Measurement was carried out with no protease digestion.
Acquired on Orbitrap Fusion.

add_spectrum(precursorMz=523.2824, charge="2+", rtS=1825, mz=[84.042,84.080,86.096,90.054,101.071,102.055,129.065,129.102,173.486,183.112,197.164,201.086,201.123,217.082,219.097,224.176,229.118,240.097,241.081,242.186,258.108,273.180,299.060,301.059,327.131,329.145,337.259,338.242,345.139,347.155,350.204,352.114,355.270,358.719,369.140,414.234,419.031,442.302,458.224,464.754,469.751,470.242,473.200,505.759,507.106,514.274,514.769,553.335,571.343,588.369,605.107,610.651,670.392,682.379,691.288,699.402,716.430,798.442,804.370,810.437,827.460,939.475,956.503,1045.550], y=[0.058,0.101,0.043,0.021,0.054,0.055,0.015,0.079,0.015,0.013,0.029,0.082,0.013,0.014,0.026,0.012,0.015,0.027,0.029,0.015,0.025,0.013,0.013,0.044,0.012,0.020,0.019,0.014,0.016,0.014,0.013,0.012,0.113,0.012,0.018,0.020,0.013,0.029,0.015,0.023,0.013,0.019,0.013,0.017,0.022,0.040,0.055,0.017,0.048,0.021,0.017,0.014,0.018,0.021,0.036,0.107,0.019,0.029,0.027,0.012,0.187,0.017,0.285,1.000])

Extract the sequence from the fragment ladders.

The precursor's neutral mass is 1044.550 Da, given m/z 523.2824 and charge 2+.

y fragments, read from the C-terminus, starting with one water and one proton (19.018):
y1 90.054: +71.036 = A
y2 219.097: +129.043 = E
y3 347.155: +128.058 = Q
y? 691.288: +344.133 = a gap, left open
y? 804.370: +113.082 = L/I
From the last y ion up to MH+: 241.19 = a gap (could be K + L/I, in either order)

From the N-terminus, the b series, with one proton (1.007) as its origin:
b2 242.186: +241.179 = a gap (could be K + L/I, in either order)
b3 355.270: +113.084 = L/I
b4 442.302: +87.032 = S
b5 571.343: +129.041 = E
b6 699.402: +128.059 = Q
b7 827.460: +128.058 = Q
b8 956.503: +129.043 = E
From the last b ion to the whole peptide (MH+, less water): 71.04 = A

Reading, N- to C-terminus: [241.179]LSEQQEA (unresolved stretches are given as masses). Mass does not tell L from I, so L stands for either.

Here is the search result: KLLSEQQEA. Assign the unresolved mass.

The gap of 241.179 is KL, calculated 241.179.
Its calculated mass is 1044.545 Da, and the precursor gives 1044.550.

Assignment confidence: almost certain
Labelled peaks: 1045.55 p, 956.50 b(8), 827.46 b(7), 355.27 b(3), 699.40 b(6), 84.08 immonium K-NH3, 201.09 y(2)-H2O, 514.77 p-NH3++, 102.06 immonium E, 101.07 immonium Q, 571.34 b(5), 86.10 immonium L/I, 514.27 p-H2O++, 691.29 y(6), 442.30 b(4), 240.10 internal EQ-H2O, 804.37 y(7), 219.10 y(2), 258.11 internal EQ, 682.38 b(6)-NH3, 90.05 y(1), 414.23 b(7)++, 329.15 y(3)-H2O, 337.26 b(3)-H2O, 470.24 b(8)-NH3++, 553.34 b(5)-H2O, 939.48 b(8)-NH3, 345.14 internal SEQ, 242.19 b(2), 458.22 internal LSEQ, 347.16 y(3), 338.24 b(3)-NH3, 217.08 internal SE, 473.20 internal SEQQ, 183.11 internal LS-H2O, 350.20 b(6)++, 201.12 internal LS, 469.75 b(8)-H2O++, 224.18 b(2)-H2O, 810.44 b(7)-NH3, 327.13 internal SEQ-H2O